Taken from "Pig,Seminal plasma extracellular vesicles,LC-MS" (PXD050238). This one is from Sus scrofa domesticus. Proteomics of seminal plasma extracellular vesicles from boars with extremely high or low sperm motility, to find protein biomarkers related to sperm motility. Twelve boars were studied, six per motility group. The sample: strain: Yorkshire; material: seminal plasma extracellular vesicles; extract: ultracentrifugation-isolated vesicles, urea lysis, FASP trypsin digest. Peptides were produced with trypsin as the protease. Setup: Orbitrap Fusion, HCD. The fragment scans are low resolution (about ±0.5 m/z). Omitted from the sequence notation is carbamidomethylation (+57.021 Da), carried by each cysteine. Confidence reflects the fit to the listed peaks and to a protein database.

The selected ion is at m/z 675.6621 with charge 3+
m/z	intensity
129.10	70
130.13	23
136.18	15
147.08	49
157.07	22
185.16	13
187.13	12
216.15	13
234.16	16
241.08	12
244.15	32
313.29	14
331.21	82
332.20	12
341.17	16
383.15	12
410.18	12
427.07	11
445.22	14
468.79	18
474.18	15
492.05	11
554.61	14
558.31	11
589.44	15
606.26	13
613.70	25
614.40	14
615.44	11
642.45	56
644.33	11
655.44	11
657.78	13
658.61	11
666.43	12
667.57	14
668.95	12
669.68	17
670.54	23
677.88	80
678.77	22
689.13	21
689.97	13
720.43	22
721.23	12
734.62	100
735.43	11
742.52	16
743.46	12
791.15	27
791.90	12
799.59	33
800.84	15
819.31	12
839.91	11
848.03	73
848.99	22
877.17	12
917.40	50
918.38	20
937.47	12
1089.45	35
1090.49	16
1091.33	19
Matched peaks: {"y1 +K": 147.08, "y2 +S": 234.16, "y3 +P": 331.21, "y4 +N": 445.22, "y5 +L": 558.31, "y7 +AL": 742.52, "y8 +G": 799.59, "y9 2+ +H": 468.79, "b2 +SR": 244.15, "b4 +DD": 474.18, "b8": 917.40, "b10 +GD": 1089.45, "b11 2+ +H": 613.70, "b12 2+ +G": 642.45, "b13 2+ +A": 677.88, "b14 2+ +L": 734.62, "b15 2+ +L": 791.15, "b16 2+ +N": 848.03, "y1-H2O": 129.10, "b3-H2O": 341.17, "a2 or y2-H2O": 216.15, "y13 2+ or b13-H2O 2+": 668.95, "b8 isotope": 918.38, "b10 isotope": 1090.49}
Possible sequences:
* SRDDSQLN(deam)GDHGALLNPSK	firm, 98%
Modifications: deamidation on N8 | Chemical formula: C82H133N27O33 | Calculated monoisotopic mass: 2023.9559 Da | Mass error: +4.2 ppm | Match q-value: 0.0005 | Source protein: Cell cycle control protein (TMEM30A, A0A8D1F655) | Protein positions: 137-155 | Taxon: Sus scrofa | Order not shown by the fragments: S1-R2, S5-N8, G9-D10